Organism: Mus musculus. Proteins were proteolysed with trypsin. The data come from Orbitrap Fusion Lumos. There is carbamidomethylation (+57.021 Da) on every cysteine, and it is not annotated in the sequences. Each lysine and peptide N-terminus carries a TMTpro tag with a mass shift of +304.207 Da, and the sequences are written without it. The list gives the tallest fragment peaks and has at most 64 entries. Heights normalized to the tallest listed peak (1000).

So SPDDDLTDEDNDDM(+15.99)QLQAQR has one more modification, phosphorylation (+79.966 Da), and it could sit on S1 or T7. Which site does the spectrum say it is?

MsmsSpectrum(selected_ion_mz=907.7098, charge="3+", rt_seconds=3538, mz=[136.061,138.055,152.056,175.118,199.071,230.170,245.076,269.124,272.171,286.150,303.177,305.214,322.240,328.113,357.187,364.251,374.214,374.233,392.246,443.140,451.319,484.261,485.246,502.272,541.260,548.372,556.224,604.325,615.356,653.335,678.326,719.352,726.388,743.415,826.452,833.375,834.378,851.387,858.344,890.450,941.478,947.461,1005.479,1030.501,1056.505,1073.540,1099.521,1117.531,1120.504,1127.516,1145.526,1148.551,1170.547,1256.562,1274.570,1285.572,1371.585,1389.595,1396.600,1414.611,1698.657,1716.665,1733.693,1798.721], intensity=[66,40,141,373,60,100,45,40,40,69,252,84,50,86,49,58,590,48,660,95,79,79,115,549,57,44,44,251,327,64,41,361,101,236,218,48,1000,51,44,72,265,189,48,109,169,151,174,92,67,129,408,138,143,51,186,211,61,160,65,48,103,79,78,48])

The evidence from b(1) at 392.246, b(4) at 719.352 and b(5) at 834.378 fits T7 and not S1. The modification resides on T7; written in full, SPDDDLT(+79.97)DEDNDDM(+15.99)QLQAQR.

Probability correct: 99%
Fragment ions: b(5) = 834.38, b(1) = 392.25, y(3) = 374.21, y(4) = 502.27, b(8)-H3PO4 = 1145.53, y(1) = 175.12, b(4) = 719.35, y(5) = 615.36, y(8)-CH4SO = 941.48, y(2) = 303.18, b(3) = 604.33, y(6) = 743.42, y(7)-CH4SO = 826.45, y(11)-CH4SO = 1285.57, b(6) = 947.46, b(9)-H3PO4 = 1274.57, y(9)-CH4SO = 1056.51, b(10)-H3PO4 = 1389.60, y(10)-CH4SO = 1170.55, y(4)-NH3 = 485.25, b(7)-H3PO4 = 1030.50, y(6)-NH3 = 726.39, internal-PDDD = 443.14, internal-PDD = 328.11, intact tag = 305.21, y(4)-H2O = 484.26, b(13)-H3PO4 = 1733.69, y(7) = 890.45, y(2)-NH3 = 286.15, y(9) = 1120.50, a(1) = 364.25, y(3)-NH3 = 357.19, y(12)-CH4SO = 1414.61, y(8) = 1005.48, internal-DE = 245.08, internal-PDDDL = 556.22